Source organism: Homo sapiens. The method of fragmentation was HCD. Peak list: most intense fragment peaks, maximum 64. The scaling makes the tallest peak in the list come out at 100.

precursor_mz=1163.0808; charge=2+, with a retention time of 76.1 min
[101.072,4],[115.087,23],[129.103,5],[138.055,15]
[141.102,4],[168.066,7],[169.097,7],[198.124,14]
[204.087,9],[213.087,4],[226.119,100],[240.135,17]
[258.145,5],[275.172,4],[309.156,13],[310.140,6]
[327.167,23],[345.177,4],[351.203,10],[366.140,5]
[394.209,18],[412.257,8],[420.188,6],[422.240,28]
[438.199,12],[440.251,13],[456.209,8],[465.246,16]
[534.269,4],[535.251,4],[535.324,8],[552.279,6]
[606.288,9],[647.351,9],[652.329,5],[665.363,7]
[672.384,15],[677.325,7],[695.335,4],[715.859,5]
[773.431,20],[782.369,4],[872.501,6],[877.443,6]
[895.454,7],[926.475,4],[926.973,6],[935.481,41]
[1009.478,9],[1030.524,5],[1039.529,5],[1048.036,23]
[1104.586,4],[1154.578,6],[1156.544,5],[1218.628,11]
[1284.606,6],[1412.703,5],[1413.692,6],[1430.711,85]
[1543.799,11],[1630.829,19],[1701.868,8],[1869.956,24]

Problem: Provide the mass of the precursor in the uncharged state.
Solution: Neutral mass = 2 × (m/z − 1.00728) = 2324.147 Da.

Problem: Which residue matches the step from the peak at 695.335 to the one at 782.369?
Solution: Observed 87.034, residue mass 87.032, matched to serine (S).

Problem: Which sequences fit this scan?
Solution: ETPQPAASLPDNTMVTHLFQK
Match confidence: 99%

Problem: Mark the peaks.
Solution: 275.172 [y2 +QK], 422.240 [y3 +F], 535.324 [y4 +L], 672.384 [y5 +H], 773.431 [y6 +T], 872.501 [y7 +V], 1104.586 [y9 +TM], 1218.628 [y10 +N], 1430.711 [y12 +PD], 715.859 [y12^2], 1543.799 [y13 +L], 1630.829 [y14 +S], 1701.868 [y15 +A], 1869.956 [y17 +PA], 935.481 [y17^2], 1048.036 [y19^2 +PQ], 456.209 [b4], 695.335 [b7 +PAA], 782.369 [b8 +S], 895.454 [b9 +L], 129.103 [y1-H2O], 258.145 [y2-NH3], 1412.703 [y12-H2O], 1413.692 [y12-NH3], 926.475 [y17-H2O^2], 926.973 [y17-NH3^2], 1039.529 [y19-NH3^2], 213.087 [b2-H2O], 310.140 [b3-H2O], 438.199 [b4-H2O], 535.251 [b5-H2O], 606.288 [b6-H2O], 677.325 [b7-H2O], 877.443 [b9-H2O], 1154.578 [precursor-NH3^2], 141.102 [internal-PA-CO], 169.097 [internal-PA], 198.124 [internal-PQ-CO], 226.119 [internal-PQ], 240.135 [internal-PAA], 309.156 [internal-TPQ-H2O], 327.167 [internal-TPQ], 394.209 [internal-PQPA], 440.251 [internal-PAASL], 465.246 [internal-PQPAA], 552.279 [internal-PQPAAS], 101.072 [imm Q]